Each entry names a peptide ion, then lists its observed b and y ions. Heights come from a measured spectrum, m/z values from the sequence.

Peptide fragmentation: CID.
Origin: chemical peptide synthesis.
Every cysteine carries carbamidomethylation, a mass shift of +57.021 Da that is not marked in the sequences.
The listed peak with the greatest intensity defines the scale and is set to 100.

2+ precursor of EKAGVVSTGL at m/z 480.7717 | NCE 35
	pic 189.123 / 18 = y2
	pic 258.145 / 3 = b2
	pic 290.171 / 17 = y3
	pic 329.182 / 2 = b3
	pic 377.203 / 100 = y4
	pic 386.203 / 1 = b4
	pic 415.224 / 7 = b9 2+
	pic 575.340 / 2 = y6
	pic 584.340 / 12 = b6
	pic 632.361 / 3 = y7
	pic 671.372 / 3 = b7
	pic 703.398 / 14 = y8
	pic 772.420 / 4 = b8
	pic 829.441 / 4 = b9

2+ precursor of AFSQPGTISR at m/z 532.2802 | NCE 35
	pic 219.113 / 15 = b2
	pic 262.151 / 4 = y2
	pic 306.145 / 6 = b3
	pic 315.682 / 6 = y6 2+
	pic 375.235 / 4 = y3
	pic 379.711 / 2 = y7 2+
	pic 423.227 / 15 = y8 2+
	pic 434.203 / 15 = b4
	pic 476.283 / 2 = y4
	pic 496.762 / 3 = y9 2+
	pic 588.278 / 1 = b6
	pic 630.357 / 100 = y6
	pic 689.325 / 2 = b7
	pic 758.416 / 5 = y7
	pic 802.409 / 3 = b8
	pic 845.448 / 22 = y8

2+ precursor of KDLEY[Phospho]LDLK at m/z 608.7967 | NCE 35
	pic 244.129 / 3 = b2
	pic 260.197 / 41 = y2
	pic 357.213 / 3 = b3
	pic 375.224 / 3 = y3
	pic 479.202 / 3 = b7 2+
	pic 486.256 / 4 = b4
	pic 487.236 / 2 = y7 2+
	pic 488.308 / 4 = y4
	pic 535.744 / 1 = b8 2+
	pic 729.286 / 3 = b5
	pic 731.338 / 9 = y5
	pic 842.370 / 5 = b6
	pic 860.380 / 8 = y6
	pic 957.396 / 100 = b7
	pic 973.464 / 17 = y7
	pic 1070.481 / 13 = b8
	pic 1088.491 / 27 = y8

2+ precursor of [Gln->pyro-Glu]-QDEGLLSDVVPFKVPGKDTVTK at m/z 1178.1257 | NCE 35
	pic 413.130 / 20 = b4
	pic 448.277 / 10 = y4
	pic 526.214 / 47 = b5
	pic 563.304 / 3 = y5
	pic 639.298 / 40 = b6
	pic 658.882 / 10 = y12 2+
	pic 691.398 / 3 = y6
	pic 706.359 / 3 = b13 2+
	pic 708.417 / 10 = y13 2+
	pic 726.330 / 9 = b7
	pic 748.420 / 3 = y7
	pic 755.893 / 3 = b14 2+
	pic 757.951 / 17 = y14 2+
	pic 815.464 / 4 = y15 2+
	pic 832.930 / 2 = b16 2+
	pic 841.357 / 17 = b8
	pic 845.473 / 73 = y8
	pic 858.980 / 3 = y16 2+
	pic 915.522 / 6 = y17 2+
	pic 940.426 / 15 = b9
	pic 944.541 / 23 = y9
	pic 954.491 / 2 = b18 2+
	pic 972.064 / 2 = y18 2+
	pic 1000.575 / 5 = y19 2+
	pic 1005.015 / 2 = b19 2+
	pic 1039.494 / 8 = b10
	pic 1054.549 / 1 = b20 2+
	pic 1065.096 / 40 = y20 2+
	pic 1072.636 / 7 = y10
	pic 1105.073 / 6 = b21 2+
	pic 1122.610 / 3 = y21 2+
	pic 1136.547 / 5 = b11
	pic 1219.704 / 4 = y11
	pic 1283.615 / 2 = b12
	pic 1316.757 / 100 = y12
	pic 1411.710 / 1 = b13
	pic 1415.826 / 16 = y13
	pic 1510.779 / 37 = b14
	pic 1514.894 / 8 = y14
	pic 1629.921 / 3 = y15
	pic 1716.953 / 5 = y16
	pic 1792.948 / 3 = b17
	pic 1907.975 / 6 = b18

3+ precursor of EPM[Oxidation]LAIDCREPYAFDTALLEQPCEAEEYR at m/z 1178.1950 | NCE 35
	pic 338.182 / 2 = y2
	pic 467.225 / 2 = y3
	pic 527.219 / 2 = y8 2+
	pic 596.267 / 3 = y4
	pic 655.770 / 2 = y10 2+
	pic 667.305 / 5 = y5
	pic 671.343 / 1 = b6
	pic 712.312 / 1 = y11 2+
	pic 746.334 / 1 = b12 2+
	pic 768.854 / 3 = y12 2+
	pic 781.853 / 1 = b13 2+
	pic 786.370 / 1 = b7
	pic 796.347 / 3 = y6
	pic 804.372 / 1 = y13 2+
	pic 855.387 / 2 = b14 2+
	pic 946.401 / 2 = b8
	pic 956.378 / 5 = y7
	pic 963.424 / 2 = b16 2+
	pic 998.943 / 12 = b17 2+
	pic 1021.462 / 2 = y17 2+
	pic 1053.431 / 100 = y8
	pic 1055.485 / 37 = b18 2+
	pic 1102.502 / 4 = b9
	pic 1102.994 / 10 = y18 2+
	pic 1112.027 / 31 = b19 2+
	pic 1151.520 / 17 = y19 2+
	pic 1216.042 / 1 = y20 2+
	pic 1231.545 / 11 = b10
	pic 1240.577 / 27 = b21 2+
	pic 1294.092 / 3 = y21 2+
	pic 1310.532 / 41 = y10
	pic 1328.597 / 2 = b11
	pic 1374.107 / 4 = y22 2+
	pic 1423.616 / 23 = y11
	pic 1431.621 / 8 = y23 2+
	pic 1433.640 / 6 = b24 2+
	pic 1469.159 / 2 = b25 2+
	pic 1488.163 / 2 = y24 2+
	pic 1491.661 / 2 = b12
	pic 1523.682 / 5 = y25 2+
	pic 1533.680 / 1 = b26 2+
	pic 1536.700 / 8 = y12
	pic 1562.698 / 3 = b13
	pic 1598.201 / 2 = b27 2+
	pic 1607.737 / 2 = y13
	pic 1679.733 / 3 = b28 2+
	pic 1708.785 / 2 = y14
	pic 1709.766 / 2 = b14
	pic 1823.812 / 2 = y15
	pic 1824.793 / 2 = b15

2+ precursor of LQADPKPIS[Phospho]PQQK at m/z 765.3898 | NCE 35
	pic 242.150 / 16 = b2
	pic 275.171 / 4 = y2
	pic 313.187 / 5 = b3
	pic 428.214 / 68 = b4
	pic 500.283 / 38 = y4
	pic 503.260 / 20 = y8 2+
	pic 551.786 / 32 = y9 2+
	pic 609.300 / 3 = y10 2+
	pic 644.818 / 6 = y11 2+
	pic 653.362 / 13 = b6
	pic 667.281 / 12 = y5
	pic 692.337 / 2 = b12 2+
	pic 708.848 / 2 = y12 2+
	pic 750.414 / 1 = b7
	pic 780.365 / 5 = y6
	pic 863.499 / 8 = b8
	pic 877.418 / 31 = y7
	pic 1005.513 / 20 = y8
	pic 1102.566 / 100 = y9
	pic 1217.593 / 2 = y10
	pic 1255.608 / 4 = b11
	pic 1288.630 / 2 = y11
	pic 1383.667 / 3 = b12

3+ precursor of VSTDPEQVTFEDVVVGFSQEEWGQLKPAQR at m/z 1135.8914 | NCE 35
	pic 403.182 / 3 = b4
	pic 471.267 / 10 = y4
	pic 542.307 / 3 = y9 2+
	pic 599.362 / 4 = y5
	pic 606.828 / 1 = y10 2+
	pic 629.278 / 3 = b6
	pic 671.349 / 3 = y11 2+
	pic 712.446 / 1 = y6
	pic 757.336 / 6 = b7
	pic 778.894 / 3 = y13 2+
	pic 840.505 / 3 = y7
	pic 852.429 / 3 = y14 2+
	pic 856.405 / 10 = b8
	pic 880.939 / 23 = y15 2+
	pic 897.526 / 1 = y8
	pic 930.474 / 20 = y16 2+
	pic 957.452 / 3 = b9
	pic 980.008 / 6 = y17 2+
	pic 1029.542 / 13 = y18 2+
	pic 1083.606 / 4 = y9
	pic 1087.055 / 9 = y19 2+
	pic 1104.521 / 9 = b10
	pic 1151.577 / 14 = y20 2+
	pic 1212.648 / 1 = y10
	pic 1225.111 / 26 = y21 2+
	pic 1233.563 / 3 = b11
	pic 1275.635 / 100 = y22 2+
	pic 1325.169 / 49 = y23 2+
	pic 1341.691 / 1 = y11
	pic 1348.590 / 3 = b12
	pic 1389.198 / 4 = y24 2+
	pic 1447.659 / 3 = b13
	pic 1453.720 / 10 = y25 2+
	pic 1469.750 / 3 = y12
	pic 1502.246 / 72 = y26 2+
	pic 1546.727 / 3 = b14
	pic 1559.759 / 7 = y27 2+
	pic 1616.278 / 6 = b29 2+
	pic 1645.796 / 3 = b15

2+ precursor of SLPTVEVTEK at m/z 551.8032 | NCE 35
	pic 201.123 / 3 = b2
	pic 451.745 / 100 = y8 2+
	pic 605.314 / 2 = y5
	pic 902.483 / 18 = y8

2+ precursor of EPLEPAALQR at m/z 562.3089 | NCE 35
	pic 303.178 / 6 = y2
	pic 328.198 / 6 = y6 2+
	pic 392.719 / 2 = y7 2+
	pic 416.262 / 10 = y3
	pic 449.261 / 3 = y8 2+
	pic 469.229 / 3 = b4
	pic 487.299 / 7 = y4
	pic 655.389 / 100 = y6
	pic 784.431 / 3 = y7

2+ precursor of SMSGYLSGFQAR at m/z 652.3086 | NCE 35
	pic 219.080 / 5 = b2
	pic 246.156 / 7 = y2
	pic 306.112 / 3 = b3
	pic 363.133 / 1 = b4
	pic 374.215 / 18 = y3
	pic 471.246 / 2 = y8 2+
	pic 521.283 / 18 = y4
	pic 526.197 / 15 = b5
	pic 543.272 / 39 = y10 2+
	pic 578.305 / 70 = y5
	pic 608.793 / 2 = y11 2+
	pic 639.281 / 27 = b6
	pic 665.337 / 100 = y6
	pic 726.313 / 19 = b7
	pic 778.421 / 74 = y7
	pic 783.334 / 5 = b8
	pic 930.403 / 7 = b9
	pic 941.484 / 12 = y8
	pic 998.505 / 15 = y9
	pic 1058.461 / 9 = b10
	pic 1085.537 / 32 = y10
	pic 1129.498 / 6 = b11